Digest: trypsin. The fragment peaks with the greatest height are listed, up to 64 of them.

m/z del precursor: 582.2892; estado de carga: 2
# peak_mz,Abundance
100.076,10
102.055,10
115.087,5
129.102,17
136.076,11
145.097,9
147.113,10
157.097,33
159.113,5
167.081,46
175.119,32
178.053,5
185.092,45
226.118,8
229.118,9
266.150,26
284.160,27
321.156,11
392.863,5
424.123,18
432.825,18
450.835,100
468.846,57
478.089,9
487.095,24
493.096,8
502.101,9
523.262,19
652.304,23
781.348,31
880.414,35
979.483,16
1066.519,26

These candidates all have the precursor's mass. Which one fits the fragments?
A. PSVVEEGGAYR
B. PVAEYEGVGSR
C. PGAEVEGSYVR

A - PSVVEEGGAYR. Ion matches (b and y): 9 for A, 2 for B and 3 for C.

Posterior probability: 99%
Fragment ions:
Imm-E 102.055
Imm-Y 136.076
a2 157.097
b2-18 167.081
y1 175.119
b2 185.092
internal VE 229.118
b3-18 266.150
b3 284.160
y2-17 321.156
y5 523.262
y6 652.304
y7 781.348
y8 880.414
y9 979.483
y10 1066.519